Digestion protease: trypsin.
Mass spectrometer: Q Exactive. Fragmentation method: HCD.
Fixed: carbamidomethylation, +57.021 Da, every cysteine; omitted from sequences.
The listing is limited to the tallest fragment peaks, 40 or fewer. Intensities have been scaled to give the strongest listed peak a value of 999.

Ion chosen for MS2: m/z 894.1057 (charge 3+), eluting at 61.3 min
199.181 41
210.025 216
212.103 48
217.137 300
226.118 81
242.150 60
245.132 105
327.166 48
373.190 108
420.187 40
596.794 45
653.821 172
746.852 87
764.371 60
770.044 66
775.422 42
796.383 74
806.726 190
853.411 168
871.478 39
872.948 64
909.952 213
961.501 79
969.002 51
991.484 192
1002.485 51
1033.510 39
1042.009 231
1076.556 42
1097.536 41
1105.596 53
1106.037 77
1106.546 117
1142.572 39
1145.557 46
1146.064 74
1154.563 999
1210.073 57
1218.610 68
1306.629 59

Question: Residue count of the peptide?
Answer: A total of 23 residues.

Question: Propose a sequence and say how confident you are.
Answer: MIQPQTYLNVADNSGARELMCIR
Reliability: 0.99
Lower-ranked matches: none in contention

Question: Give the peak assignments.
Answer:
m/z 217.137: a2
m/z 226.118: internal QP
m/z 242.150: internal IQ
m/z 245.132: b2
m/z 327.166: internal PQT
m/z 373.190: b3
m/z 596.794: y10^2+
m/z 653.821: y11^2+
m/z 746.852: y13^2+
m/z 770.044: y20^3+
m/z 796.383: y14^2+
m/z 853.411: y15^2+
m/z 909.952: y16^2+
m/z 991.484: y17^2+
m/z 1042.009: y18^2+
m/z 1106.037: y19^2+
m/z 1106.546: y19^2+ isotope
m/z 1145.557: y20-H2O^2+
m/z 1146.064: y20-H2O^2+ isotope
m/z 1154.563: y20^2+
m/z 1210.073: y21-NH3^2+
m/z 1306.629: y11